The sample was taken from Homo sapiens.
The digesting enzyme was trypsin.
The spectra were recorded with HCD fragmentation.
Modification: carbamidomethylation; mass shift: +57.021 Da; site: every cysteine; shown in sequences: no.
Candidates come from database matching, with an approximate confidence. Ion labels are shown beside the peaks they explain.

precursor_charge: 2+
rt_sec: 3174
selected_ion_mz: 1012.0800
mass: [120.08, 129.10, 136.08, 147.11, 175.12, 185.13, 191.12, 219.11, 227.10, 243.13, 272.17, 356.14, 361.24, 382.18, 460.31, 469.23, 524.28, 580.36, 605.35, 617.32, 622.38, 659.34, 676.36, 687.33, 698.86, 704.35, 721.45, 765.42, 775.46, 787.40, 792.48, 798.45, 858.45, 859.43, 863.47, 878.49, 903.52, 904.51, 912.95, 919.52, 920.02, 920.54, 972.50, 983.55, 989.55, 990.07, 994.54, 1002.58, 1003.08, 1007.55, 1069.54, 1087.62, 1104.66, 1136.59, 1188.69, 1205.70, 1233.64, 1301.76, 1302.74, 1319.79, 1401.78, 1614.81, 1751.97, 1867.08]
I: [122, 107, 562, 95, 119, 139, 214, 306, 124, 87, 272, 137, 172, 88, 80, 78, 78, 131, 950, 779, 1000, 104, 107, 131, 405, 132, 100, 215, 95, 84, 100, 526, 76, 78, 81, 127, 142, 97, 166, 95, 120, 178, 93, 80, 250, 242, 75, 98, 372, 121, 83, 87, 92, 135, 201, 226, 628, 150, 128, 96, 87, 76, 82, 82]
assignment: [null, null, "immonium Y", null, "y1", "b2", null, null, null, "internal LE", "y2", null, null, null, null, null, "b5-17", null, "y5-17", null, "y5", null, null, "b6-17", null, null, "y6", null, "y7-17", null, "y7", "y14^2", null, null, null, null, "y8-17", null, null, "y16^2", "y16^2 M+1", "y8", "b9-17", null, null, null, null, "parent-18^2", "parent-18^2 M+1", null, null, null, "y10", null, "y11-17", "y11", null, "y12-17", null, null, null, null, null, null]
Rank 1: LALENYITALQAVPPRPR via the M+1 peak, probability 80% / LALEN(deam)YITALQAVPPRPR, probability 5%
Deamidation and a 13C precursor both add about 1 Da.